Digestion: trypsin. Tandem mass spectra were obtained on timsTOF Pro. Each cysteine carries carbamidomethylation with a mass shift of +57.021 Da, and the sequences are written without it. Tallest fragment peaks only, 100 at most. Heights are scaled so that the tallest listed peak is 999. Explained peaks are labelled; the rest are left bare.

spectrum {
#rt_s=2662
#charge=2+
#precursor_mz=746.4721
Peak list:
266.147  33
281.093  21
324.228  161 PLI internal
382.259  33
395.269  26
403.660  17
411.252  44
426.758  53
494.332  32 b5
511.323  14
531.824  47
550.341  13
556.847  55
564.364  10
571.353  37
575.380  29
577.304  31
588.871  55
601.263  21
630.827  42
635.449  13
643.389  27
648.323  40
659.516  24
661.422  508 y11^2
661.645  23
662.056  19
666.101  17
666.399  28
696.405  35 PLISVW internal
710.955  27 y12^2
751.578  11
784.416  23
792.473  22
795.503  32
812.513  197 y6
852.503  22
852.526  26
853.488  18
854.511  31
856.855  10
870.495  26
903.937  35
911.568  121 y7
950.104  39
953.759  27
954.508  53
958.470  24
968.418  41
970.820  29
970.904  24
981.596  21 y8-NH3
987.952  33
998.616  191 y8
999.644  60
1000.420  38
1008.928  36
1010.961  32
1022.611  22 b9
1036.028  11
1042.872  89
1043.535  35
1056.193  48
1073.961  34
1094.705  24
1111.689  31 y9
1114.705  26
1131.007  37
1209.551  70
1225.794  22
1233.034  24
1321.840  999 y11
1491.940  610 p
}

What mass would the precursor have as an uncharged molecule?
1490.930 Da [(m/z − 1.00728) × 2].

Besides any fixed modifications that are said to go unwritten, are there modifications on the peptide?
Nope.

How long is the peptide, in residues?
The peptide is 13 residues long.

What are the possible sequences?
AVPLISVWRPLLK, 99%